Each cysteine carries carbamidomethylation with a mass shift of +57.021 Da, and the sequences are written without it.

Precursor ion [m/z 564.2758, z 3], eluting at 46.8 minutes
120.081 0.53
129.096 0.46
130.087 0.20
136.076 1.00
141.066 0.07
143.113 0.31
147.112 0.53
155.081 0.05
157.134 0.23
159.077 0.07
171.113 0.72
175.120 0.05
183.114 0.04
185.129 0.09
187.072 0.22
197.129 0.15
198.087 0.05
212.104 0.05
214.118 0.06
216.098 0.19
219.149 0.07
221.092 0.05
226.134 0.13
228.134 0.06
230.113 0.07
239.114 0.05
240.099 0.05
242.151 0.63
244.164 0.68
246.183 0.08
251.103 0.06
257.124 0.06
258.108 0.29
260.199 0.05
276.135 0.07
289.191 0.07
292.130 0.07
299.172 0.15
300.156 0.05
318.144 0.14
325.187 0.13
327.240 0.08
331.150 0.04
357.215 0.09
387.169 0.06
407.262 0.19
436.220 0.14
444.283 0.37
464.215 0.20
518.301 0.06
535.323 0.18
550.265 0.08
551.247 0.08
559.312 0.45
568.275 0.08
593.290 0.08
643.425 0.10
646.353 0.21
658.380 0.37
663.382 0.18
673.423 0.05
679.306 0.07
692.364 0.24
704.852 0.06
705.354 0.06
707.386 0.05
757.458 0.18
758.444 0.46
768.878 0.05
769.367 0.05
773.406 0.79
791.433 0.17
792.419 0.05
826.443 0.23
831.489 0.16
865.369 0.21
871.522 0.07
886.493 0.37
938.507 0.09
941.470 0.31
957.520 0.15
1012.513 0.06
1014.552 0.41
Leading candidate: DKGYSQADYQQFLK, confident, 99%
Chemical formula: C76H111N19O25 | Monoisotopic mass: 1689.7999 Da | Matched intensity: 29% | Bonds covered: 10 of 13 | Neutral mass: 1689.806 Da
Assigned peaks: 120.081 -> imm. F, 130.087 -> y1-NH3, 136.076 -> imm. Y, 147.112 -> y1, 260.199 -> y2, 331.150 -> b6-H2O++, 407.262 -> y3, 436.220 -> a4, 464.215 -> b4, 518.301 -> y4-NH3, 535.323 -> y4, 551.247 -> b5, 646.353 -> y5-NH3, 663.382 -> y5, 679.306 -> b6, 826.443 -> y6, 865.369 -> b8, 941.470 -> y7, 1012.513 -> y8

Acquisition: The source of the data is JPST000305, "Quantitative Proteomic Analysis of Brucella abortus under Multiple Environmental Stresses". Species of origin: Brucella abortus. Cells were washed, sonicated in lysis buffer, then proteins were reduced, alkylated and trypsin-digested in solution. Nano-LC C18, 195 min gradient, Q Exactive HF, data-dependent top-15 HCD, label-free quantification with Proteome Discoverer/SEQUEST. Sample conditions: strain: 104-M; material: cells. Enzyme used for proteolysis: trypsin.